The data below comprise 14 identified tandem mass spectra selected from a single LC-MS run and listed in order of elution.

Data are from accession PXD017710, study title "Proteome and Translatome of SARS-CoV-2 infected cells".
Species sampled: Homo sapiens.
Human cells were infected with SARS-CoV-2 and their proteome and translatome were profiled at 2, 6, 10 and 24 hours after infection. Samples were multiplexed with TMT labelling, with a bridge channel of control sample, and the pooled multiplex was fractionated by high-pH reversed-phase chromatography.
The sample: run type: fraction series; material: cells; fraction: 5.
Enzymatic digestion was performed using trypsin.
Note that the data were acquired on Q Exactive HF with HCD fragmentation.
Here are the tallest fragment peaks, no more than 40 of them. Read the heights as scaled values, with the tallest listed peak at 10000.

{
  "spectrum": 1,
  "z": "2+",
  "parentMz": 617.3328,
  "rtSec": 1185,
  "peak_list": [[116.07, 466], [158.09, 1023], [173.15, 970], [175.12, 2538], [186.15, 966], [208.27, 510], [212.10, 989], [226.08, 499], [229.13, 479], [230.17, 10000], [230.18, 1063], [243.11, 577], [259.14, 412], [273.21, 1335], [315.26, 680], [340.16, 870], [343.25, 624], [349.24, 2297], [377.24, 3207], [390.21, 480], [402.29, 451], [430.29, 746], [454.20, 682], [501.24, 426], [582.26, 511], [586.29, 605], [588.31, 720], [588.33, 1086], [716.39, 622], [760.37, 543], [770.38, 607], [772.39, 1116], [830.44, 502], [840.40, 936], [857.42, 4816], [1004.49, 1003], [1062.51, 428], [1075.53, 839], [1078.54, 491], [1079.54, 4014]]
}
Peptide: [+229.1629]-FPNQNQTR (99%)
Fragment ions: 158.09 y1-NH3 | 175.12 y1 | 230.17 tag ion | 259.14 y2-NH3 | 340.16 int. PNQ | 349.24 a1 | 377.24 b1 | 454.20 int. PNQN | 501.24 y4-NH3 | 582.26 int. PNQNQ | 588.33 b3 | 716.39 b4 | 760.37 y6 | 830.44 b5 | 840.40 y7-NH3 | 857.42 y7

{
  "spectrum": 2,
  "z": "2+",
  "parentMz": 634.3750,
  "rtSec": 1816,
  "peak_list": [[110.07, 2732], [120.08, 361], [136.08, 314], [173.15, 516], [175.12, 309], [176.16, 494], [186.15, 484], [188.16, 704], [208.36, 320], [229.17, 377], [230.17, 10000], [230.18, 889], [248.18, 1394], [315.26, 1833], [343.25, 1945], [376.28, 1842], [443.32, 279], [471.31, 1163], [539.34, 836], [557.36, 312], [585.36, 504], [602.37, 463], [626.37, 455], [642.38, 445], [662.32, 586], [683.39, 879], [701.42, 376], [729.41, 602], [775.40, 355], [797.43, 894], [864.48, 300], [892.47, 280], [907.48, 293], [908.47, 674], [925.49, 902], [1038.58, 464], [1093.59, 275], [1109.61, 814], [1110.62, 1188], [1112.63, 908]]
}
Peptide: [+229.1629]-IQNGSYK[+229.1629] (99%)
Fragment ions: 136.08 imm. Y | 230.17 tag ion | 315.26 a1 | 343.25 b1 | 376.28 y1 | 443.32 a2 | 471.31 b2 | 539.34 y2 | 557.36 a3 | 585.36 b3 | 626.37 y3 | 642.38 b4 | 683.39 y4 | 701.42 a5 | 729.41 b5 | 797.43 y5 | 864.48 a6 | 892.47 b6 | 907.48 y6-H2O | 908.47 y6-NH3 | 925.49 y6

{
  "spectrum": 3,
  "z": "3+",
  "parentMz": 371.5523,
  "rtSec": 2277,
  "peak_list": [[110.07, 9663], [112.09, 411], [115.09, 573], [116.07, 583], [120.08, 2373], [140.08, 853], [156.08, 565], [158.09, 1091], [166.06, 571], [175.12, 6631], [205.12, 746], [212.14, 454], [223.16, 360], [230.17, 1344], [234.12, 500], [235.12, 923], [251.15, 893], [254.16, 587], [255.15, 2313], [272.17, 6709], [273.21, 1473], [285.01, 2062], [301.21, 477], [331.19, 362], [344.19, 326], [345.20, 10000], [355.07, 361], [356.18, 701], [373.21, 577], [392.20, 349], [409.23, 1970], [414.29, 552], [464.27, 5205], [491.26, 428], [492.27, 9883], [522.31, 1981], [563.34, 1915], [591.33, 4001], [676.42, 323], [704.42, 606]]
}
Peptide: [+229.1629]-DFVLHPR (99%)
Fragment ions: 110.07 imm. H | 112.09 imm. R-NH3 | 120.08 imm. F | 158.09 y1-NH3 | 175.12 y1 | 205.12 y3(2+) | 223.16 int. LH-CO | 230.17 tag ion | 235.12 int. HP | 251.15 int. LH | 254.16 y2-H2O | 255.15 y2-NH3 | 272.17 y2 | 345.20 b1 | 392.20 y3-NH3 | 409.23 y3 | 464.27 a2 | 492.27 b2 | 522.31 y4 | 563.34 a3 | 591.33 b3 | 676.42 a4 | 704.42 b4

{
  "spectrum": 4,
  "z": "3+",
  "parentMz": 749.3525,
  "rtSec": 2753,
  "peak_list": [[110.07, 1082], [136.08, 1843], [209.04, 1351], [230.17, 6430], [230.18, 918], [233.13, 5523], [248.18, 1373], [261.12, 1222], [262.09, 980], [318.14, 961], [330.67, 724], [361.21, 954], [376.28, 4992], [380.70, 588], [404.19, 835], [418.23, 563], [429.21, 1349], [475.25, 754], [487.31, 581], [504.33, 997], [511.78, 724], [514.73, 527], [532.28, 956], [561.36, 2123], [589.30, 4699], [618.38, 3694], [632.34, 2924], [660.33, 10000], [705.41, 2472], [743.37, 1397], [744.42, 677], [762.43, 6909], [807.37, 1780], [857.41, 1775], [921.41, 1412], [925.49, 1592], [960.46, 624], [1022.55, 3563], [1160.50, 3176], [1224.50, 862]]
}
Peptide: [+229.1629]-MGGGGAM[+15.9949]NMGDPYGSGGQK[+229.1629] (99%)
Fragment ions: 136.08 imm. Y | 230.17 tag ion | 233.13 int. PY-CO | 261.12 int. PY | 262.09 int. M[+15.9949]N | 318.14 int. PYG | 361.21 b1 | 376.28 y1 | 418.23 b2 | 475.25 b3 | 487.31 y2-NH3 | 504.33 y2 | 511.78 y8(2+) | 532.28 b4 | 561.36 y3 | 589.30 b5 | 618.38 y4 | 632.34 a6 | 660.33 b6 | 705.41 y5 | 743.37 b7-CH4SO | 744.42 y6-H2O | 762.43 y6 | 807.37 b7 | 857.41 b8-CH4SO | 921.41 b8 | 925.49 y7 | 1022.55 y8 | 1160.50 b11-CH4SO | 1224.50 b11

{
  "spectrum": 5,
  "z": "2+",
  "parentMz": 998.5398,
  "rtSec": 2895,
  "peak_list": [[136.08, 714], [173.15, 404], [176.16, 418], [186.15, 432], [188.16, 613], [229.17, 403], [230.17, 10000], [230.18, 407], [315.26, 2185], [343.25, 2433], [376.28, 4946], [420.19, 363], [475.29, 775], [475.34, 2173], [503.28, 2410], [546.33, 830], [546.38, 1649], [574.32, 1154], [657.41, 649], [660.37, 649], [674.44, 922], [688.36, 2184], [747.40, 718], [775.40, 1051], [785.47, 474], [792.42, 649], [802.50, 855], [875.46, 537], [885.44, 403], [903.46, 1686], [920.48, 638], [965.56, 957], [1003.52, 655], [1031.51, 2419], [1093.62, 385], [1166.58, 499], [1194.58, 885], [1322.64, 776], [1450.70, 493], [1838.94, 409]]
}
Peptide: [+229.1629]-IC[+57.0215]ANSQQYQQAVK[+229.1629] (99%)
Fragment ions: 136.08 imm. Y | 230.17 tag ion | 315.26 a1 | 343.25 b1 | 376.28 y1 | 420.19 int. QQY | 475.29 a2 | 475.34 y2 | 503.28 b2 | 546.33 a3 | 546.38 y3 | 574.32 b3 | 657.41 y4-NH3 | 660.37 a4 | 674.44 y4 | 688.36 b4 | 747.40 y11(2+) | 775.40 b5 | 785.47 y5-NH3 | 802.50 y5 | 875.46 a6 | 885.44 b6-H2O | 903.46 b6 | 965.56 y6 | 1003.52 a7 | 1031.51 b7 | 1093.62 y7 | 1166.58 a8 | 1194.58 b8 | 1322.64 b9 | 1450.70 b10

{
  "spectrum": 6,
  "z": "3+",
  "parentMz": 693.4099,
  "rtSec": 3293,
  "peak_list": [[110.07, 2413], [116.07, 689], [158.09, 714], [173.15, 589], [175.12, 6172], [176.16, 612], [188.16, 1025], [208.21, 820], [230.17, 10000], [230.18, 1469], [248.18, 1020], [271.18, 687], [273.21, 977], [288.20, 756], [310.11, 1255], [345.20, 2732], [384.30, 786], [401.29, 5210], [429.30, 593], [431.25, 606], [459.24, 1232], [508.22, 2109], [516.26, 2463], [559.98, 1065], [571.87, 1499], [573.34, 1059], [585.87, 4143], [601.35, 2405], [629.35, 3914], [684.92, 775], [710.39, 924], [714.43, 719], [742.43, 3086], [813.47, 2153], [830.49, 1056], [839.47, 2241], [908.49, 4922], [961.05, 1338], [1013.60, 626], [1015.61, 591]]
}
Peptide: [+229.1629]-DNGLLAK[+229.1629]PTHGDIIR (99%)
Fragment ions: 110.07 imm. H | 158.09 y1-NH3 | 175.12 y1 | 230.17 tag ion | 271.18 y2-NH3 | 288.20 y2 | 310.11 int. HGD | 345.20 b1 | 401.29 y3 | 429.30 int. AK[+229.1629] | 431.25 a2 | 459.24 b2 | 508.22 int. PTHGD | 516.26 b3 | 573.34 y5 | 585.87 b7(2+) | 601.35 a4 | 629.35 b4 | 684.92 b9(2+) | 710.39 y6 | 714.43 a5 | 742.43 b5 | 813.47 b6 | 839.47 b12(2+) | 908.49 y8

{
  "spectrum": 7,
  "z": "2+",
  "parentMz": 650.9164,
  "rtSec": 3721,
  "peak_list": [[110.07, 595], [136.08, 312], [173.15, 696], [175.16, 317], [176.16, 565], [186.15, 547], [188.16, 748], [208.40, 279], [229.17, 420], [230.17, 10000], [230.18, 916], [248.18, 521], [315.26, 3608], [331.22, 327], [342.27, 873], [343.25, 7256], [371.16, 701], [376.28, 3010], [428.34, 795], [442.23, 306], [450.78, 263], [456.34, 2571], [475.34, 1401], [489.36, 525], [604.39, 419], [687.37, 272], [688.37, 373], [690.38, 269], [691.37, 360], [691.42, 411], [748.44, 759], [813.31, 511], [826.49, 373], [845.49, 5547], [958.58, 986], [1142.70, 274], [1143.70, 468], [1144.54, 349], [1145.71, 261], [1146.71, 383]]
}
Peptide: [+229.1629]-IIPGSEVK[+229.1629] (99%)
Fragment ions: 230.17 tag ion | 315.26 a1 | 343.25 b1 | 371.16 int. PGSE | 376.28 y1 | 428.34 a2 | 456.34 b2 | 475.34 y2 | 604.39 y3 | 691.42 y4 | 748.44 y5 | 826.49 b6 | 845.49 y6 | 958.58 y7

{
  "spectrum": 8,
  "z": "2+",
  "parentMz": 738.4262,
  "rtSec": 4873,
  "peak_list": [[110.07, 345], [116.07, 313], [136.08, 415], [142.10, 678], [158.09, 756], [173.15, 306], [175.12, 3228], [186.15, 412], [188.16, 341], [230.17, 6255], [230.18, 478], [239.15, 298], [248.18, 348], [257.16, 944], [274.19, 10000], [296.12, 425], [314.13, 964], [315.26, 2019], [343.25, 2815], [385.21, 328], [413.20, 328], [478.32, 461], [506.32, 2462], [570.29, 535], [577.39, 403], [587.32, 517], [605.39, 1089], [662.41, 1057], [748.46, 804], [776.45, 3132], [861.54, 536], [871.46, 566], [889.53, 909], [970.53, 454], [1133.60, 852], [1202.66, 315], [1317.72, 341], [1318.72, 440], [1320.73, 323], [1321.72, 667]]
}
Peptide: [+229.1629]-IYVGNLPTDVR (99%)
Fragment ions: 136.08 imm. Y | 158.09 y1-NH3 | 175.12 y1 | 230.17 tag ion | 257.16 y2-NH3 | 274.19 y2 | 296.12 int. PTD-H2O | 314.13 int. PTD | 315.26 a1 | 343.25 b1 | 413.20 int. PTDV | 478.32 a2 | 506.32 b2 | 570.29 y5-NH3 | 577.39 a3 | 587.32 y5 | 605.39 b3 | 662.41 b4 | 748.46 a5 | 776.45 b5 | 861.54 a6 | 871.46 y8 | 889.53 b6 | 970.53 y9 | 1133.60 y10 | 1202.66 b9

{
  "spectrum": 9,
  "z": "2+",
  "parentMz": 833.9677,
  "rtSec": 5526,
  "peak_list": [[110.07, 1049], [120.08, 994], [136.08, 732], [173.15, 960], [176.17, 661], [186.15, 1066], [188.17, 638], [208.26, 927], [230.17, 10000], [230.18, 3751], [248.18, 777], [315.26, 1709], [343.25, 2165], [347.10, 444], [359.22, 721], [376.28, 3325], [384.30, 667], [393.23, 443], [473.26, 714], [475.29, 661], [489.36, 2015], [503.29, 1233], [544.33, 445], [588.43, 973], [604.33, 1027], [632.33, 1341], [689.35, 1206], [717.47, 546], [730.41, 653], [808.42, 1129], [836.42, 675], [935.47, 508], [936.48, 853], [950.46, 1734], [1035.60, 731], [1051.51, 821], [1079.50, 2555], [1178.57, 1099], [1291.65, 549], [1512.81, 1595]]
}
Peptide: [+229.1629]-LC[+57.0215]EGFNEVLK[+229.1629] (99%)
Fragment ions: 120.08 imm. F | 230.17 tag ion | 315.26 a1 | 343.25 b1 | 347.10 int. C[+57.0215]EG | 376.28 y1 | 475.29 a2 | 489.36 y2 | 503.29 b2 | 588.43 y3 | 604.33 a3 | 632.33 b3 | 689.35 b4 | 717.47 y4 | 808.42 a5 | 836.42 b5 | 950.46 b6 | 1035.60 y7 | 1051.51 a7 | 1079.50 b7 | 1178.57 b8 | 1291.65 b9

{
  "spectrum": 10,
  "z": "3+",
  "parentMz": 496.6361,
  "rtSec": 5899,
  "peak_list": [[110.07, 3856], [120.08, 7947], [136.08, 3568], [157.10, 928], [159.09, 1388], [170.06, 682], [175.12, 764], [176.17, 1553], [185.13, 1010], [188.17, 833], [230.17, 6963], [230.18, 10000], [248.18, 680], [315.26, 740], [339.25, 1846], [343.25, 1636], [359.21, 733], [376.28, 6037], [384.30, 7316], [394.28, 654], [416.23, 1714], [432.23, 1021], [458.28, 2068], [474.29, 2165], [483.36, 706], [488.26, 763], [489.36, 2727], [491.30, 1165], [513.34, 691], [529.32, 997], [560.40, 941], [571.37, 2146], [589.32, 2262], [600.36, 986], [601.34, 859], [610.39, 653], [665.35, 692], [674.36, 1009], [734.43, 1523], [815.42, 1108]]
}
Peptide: [+229.1629]-IMDPEIALK[+229.1629] (99%)
Fragment ions: 230.17 tag ion | 315.26 a1 | 343.25 b1 | 376.28 y1 | 474.29 b2 | 489.36 y2 | 560.40 y3 | 589.32 b3 | 815.42 b5

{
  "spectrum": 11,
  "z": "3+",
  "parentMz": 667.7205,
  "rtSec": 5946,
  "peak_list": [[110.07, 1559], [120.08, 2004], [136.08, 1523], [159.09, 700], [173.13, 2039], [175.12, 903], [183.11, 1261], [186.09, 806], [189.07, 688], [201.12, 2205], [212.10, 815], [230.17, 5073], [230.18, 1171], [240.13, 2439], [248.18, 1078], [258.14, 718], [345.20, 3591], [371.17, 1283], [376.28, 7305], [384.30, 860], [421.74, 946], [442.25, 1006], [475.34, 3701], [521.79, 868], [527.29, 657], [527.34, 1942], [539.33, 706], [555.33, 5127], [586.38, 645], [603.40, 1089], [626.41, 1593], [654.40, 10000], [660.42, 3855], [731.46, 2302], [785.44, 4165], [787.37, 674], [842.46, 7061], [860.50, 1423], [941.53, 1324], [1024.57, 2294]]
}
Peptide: [+229.1629]-DPIVMGVTVEAGQVK[+229.1629] (99%)
Fragment ions: 173.13 int. VT-CO | 183.11 int. VT-H2O | 186.09 int. GQ | 189.07 int. MG | 201.12 int. VT | 230.17 tag ion | 240.13 int. GVT-H2O | 258.14 int. GVT | 345.20 b1 | 376.28 y1 | 442.25 b2 | 475.34 y2 | 527.34 a3 | 555.33 b3 | 586.38 y3-NH3 | 603.40 y3 | 626.41 a4 | 654.40 b4 | 660.42 y4 | 731.46 y5 | 785.44 b5 | 842.46 b6 | 860.50 y6 | 941.53 b7 | 1024.57 b8-H2O

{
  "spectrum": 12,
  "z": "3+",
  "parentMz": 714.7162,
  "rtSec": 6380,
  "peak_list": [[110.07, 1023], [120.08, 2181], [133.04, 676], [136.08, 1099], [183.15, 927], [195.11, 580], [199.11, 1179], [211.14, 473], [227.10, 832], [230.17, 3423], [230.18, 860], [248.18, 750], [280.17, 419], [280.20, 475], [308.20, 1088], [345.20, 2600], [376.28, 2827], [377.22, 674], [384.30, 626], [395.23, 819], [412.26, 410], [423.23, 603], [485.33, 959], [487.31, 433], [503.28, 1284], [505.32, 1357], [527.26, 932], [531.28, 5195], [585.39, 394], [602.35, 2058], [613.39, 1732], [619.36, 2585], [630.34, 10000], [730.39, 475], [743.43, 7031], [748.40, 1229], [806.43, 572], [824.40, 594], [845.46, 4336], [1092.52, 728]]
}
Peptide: [+229.1629]-DWVIPPISC[+57.0215]PENEK[+229.1629] (99%)
Fragment ions: 133.04 imm. C(cam) | 183.15 int. IP-CO | 195.11 int. PP | 199.11 int. PE-CO | 211.14 int. IP | 227.10 int. PE | 230.17 tag ion | 308.20 int. IPP | 345.20 b1 | 376.28 y1 | 395.23 int. PPIS | 423.23 y5(2+) | 487.31 y2-H2O | 503.28 a2 | 505.32 y2 | 531.28 b2 | 602.35 a3 | 619.36 y3 | 630.34 b3 | 730.39 y4-H2O | 743.43 b4 | 748.40 y4 | 806.43 y12(2+) | 845.46 y5 | 1092.52 y7

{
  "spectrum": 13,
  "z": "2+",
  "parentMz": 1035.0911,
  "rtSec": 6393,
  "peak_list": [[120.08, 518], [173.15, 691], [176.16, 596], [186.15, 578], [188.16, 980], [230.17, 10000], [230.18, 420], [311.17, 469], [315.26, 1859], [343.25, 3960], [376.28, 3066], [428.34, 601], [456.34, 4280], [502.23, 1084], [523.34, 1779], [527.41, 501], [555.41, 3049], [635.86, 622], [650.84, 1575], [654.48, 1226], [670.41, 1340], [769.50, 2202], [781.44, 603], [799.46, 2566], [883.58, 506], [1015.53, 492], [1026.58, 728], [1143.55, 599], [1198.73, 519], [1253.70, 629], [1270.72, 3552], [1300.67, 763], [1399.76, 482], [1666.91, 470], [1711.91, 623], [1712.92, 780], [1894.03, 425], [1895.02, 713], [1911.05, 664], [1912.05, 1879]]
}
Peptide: [+229.1629]-LLVVDRETDEFFK[+229.1629] (99%)
Fragment ions: 120.08 imm. F | 230.17 tag ion | 315.26 a1 | 343.25 b1 | 376.28 y1 | 428.34 a2 | 456.34 b2 | 502.23 int. DRET | 523.34 y2 | 527.41 a3 | 555.41 b3 | 635.86 b9(2+) | 650.84 y8(2+) | 654.48 b4 | 670.41 y3 | 769.50 b5 | 781.44 y4-H2O | 799.46 y4 | 1015.53 y6 | 1026.58 precursor-NH3(2+) | 1253.70 b9-NH3 | 1270.72 b9 | 1300.67 y8 | 1399.76 b10

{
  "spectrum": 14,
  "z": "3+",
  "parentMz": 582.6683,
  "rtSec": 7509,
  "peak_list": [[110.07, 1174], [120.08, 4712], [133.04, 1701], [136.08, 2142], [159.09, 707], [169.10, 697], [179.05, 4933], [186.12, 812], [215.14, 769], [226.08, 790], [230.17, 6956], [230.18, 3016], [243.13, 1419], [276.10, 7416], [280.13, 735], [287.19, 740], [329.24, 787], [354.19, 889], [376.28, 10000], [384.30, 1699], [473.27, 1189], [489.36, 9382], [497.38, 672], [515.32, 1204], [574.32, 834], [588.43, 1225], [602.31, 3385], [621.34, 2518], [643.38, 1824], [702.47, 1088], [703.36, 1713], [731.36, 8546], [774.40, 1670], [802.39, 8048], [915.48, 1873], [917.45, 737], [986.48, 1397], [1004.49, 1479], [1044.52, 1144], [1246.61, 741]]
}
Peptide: [+229.1629]-GWEEALENVIK[+229.1629] (99%)
Fragment ions: 159.09 imm. W | 215.14 int. LE-CO | 230.17 tag ion | 243.13 int. LE | 287.19 b1 | 376.28 y1 | 473.27 b2 | 489.36 y2 | 574.32 a3 | 588.43 y3 | 602.31 b3 | 702.47 y4 | 703.36 a4 | 731.36 b4 | 774.40 a5 | 802.39 b5 | 915.48 b6 | 1044.52 b7